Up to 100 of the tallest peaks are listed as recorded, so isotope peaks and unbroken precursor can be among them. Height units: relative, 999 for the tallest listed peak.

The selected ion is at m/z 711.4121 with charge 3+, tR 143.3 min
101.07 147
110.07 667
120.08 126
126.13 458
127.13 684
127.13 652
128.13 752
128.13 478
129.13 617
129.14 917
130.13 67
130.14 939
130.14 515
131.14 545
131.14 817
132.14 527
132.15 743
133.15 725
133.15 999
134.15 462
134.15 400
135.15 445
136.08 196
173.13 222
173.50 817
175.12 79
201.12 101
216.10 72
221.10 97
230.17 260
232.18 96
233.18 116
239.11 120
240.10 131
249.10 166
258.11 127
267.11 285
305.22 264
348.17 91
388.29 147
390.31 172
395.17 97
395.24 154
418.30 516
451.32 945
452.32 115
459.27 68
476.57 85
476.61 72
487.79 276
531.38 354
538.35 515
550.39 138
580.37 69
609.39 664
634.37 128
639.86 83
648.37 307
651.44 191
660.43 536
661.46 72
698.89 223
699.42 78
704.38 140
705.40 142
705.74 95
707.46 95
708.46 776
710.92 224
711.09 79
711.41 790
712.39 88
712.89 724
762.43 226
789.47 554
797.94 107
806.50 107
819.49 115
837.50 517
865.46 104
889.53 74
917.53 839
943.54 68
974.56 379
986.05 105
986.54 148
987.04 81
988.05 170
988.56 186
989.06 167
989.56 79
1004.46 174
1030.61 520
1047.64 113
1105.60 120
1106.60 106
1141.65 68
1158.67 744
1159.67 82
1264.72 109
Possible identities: {"[+304.2071]-LLEEQLQHEVASK[+304.2071]": "firm"}
PTMs: a TMTpro tag on the N-terminus and a TMTpro tag on K13 | Molecular formula: C82[13C]14H160N20[15N]4O29 | Matched intensity: 78% | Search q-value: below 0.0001 | Protein: Kinectin (Ktn1, Q61595) | Position in protein: 687-699 | Organism: Mus musculus | Measured neutral mass: 2131.214 Da | Residues whose order the peaks leave open: none
Ion assignments: 101.07: Imm-Q | 110.07: Imm-H | 126.13: reporter ion | 127.13: reporter ion | 127.13: reporter ion | 128.13: reporter ion | 128.13: reporter ion | 129.13: reporter ion | 129.14: reporter ion | 130.13: reporter ion | 130.14: reporter ion | 130.14: reporter ion | 131.14: reporter ion | 131.14: reporter ion | 132.14: reporter ion | 132.15: reporter ion | 133.15: reporter ion | 133.15: reporter ion | 134.15: reporter ion | 134.15: reporter ion | 135.15: reporter ion | 239.11: internal-HE-CO | 240.10: internal-EQ-H2O | 249.10: internal-HE-H2O | 258.11: internal-EQ | 267.11: internal-HE | 305.22: cleaved tag | 390.31: a1 | 395.17: internal-QHE | 418.30: b1 | 451.32: y1 | 452.32: y1 13C | 487.79: y6^2 | 531.38: b2 | 538.35: y2 | 609.39: y3 | 639.86: b8-NH3^2 | 648.37: b8^2 | 660.43: b3 | 704.38: b9-NH3^2 | 705.40: precursor-H2O^3 | 705.74: precursor-H2O^3 13C | 708.46: y4 | 711.41: precursor^3 | 762.43: b10^2 | 789.47: b4 | 797.94: b11^2 | 819.49: y5-H2O | 837.50: y5 | 889.53: a5 | 917.53: b5 | 974.56: y6 | 1030.61: b6 | 1141.65: b7-NH3 | 1158.67: b7 | 1159.67: b7 13C

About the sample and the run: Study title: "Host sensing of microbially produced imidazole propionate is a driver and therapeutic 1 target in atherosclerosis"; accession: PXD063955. The sample comes from Mus musculus. For digestion, trypsin was used. Which instrument and fragmentation? Orbitrap Fusion and HCD.